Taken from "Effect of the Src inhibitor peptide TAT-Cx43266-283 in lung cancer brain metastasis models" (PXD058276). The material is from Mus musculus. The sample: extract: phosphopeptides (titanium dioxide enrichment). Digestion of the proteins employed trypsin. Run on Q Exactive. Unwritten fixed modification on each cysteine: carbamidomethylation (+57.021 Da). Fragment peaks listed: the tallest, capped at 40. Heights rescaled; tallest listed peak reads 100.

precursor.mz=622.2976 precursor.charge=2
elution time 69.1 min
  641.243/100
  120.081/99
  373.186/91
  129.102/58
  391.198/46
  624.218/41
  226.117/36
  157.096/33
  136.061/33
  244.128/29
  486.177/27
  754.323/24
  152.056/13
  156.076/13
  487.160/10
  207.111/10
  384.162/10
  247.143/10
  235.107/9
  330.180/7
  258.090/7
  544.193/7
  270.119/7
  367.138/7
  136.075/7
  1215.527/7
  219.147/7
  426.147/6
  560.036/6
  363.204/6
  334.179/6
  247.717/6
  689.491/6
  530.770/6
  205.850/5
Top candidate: [Carbamyl]-ISFVIPCNNH
Reliability: 0.90
Mods: carbamylation on the N-terminus; Chemical formula: C54H82N16O16S; Monoisotopic mass: 1242.5815 Da; Mass error: -0.7 ppm; Backbone bonds with an ion: 9 of 9; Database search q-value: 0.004; Source protein: Scrapie-responsive protein 1 (Scrg1, O88745); Position in protein: 89-98; Species: Mus musculus; Order taken from the database: none
Peak assignments:
ion	m/z
immonium F	120.081
a1+	129.102
y1+	156.076
b1+	157.096
int. SF-CO	207.111
int. FV-CO	219.147
b2-H2O+	226.117
int. SF	235.107
b2+	244.128
int. FV	247.143
int. PC	258.090
y2+	270.119
a3+	363.204
y3-NH3+	367.138
b3-H2O+	373.186
y3+	384.162
b3+	391.198
int. PCNN	486.177
y4+	544.193
y5-NH3+	624.218
y5+	641.243
y6+	754.323